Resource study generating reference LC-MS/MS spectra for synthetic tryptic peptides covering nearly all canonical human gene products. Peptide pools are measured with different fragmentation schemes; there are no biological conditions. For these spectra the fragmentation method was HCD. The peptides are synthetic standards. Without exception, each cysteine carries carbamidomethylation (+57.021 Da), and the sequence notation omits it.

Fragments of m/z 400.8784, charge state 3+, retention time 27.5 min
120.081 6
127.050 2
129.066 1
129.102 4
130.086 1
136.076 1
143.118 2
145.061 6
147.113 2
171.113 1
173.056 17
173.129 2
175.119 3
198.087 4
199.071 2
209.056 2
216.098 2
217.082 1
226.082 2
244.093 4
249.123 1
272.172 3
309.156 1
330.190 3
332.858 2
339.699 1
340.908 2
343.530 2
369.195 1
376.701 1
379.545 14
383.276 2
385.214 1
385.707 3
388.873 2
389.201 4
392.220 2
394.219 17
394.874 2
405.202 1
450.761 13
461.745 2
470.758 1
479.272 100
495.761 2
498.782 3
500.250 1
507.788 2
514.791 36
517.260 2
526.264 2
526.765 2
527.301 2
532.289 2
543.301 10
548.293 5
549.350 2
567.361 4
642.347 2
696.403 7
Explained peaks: 129.066: int. GA | 143.118: int. GL-CO | 145.061: a2 | 171.113: int. GL | 173.056: b2 | 175.119: y1 | 216.098: a3 | 226.082: b3-H2O | 244.093: b3 | 330.190: y5++ | 343.530: y9+++ | 385.707: y6-NH3++ | 394.219: y6++ | 394.874: prec-H2O+++ | 450.761: y7++ | 470.758: y8-NH3++ | 479.272: y8++ | 514.791: y9++ | 543.301: y10++ | 642.347: y5-NH3
Candidates:
1) DGAGLQAAWRR (0.99)
PTMs: none
Theoretical neutral mass: 1199.6160 Da
Mass error: -2.1 ppm
Share of listed intensity explained: 69%
Backbone bonds with an ion: 7 of 10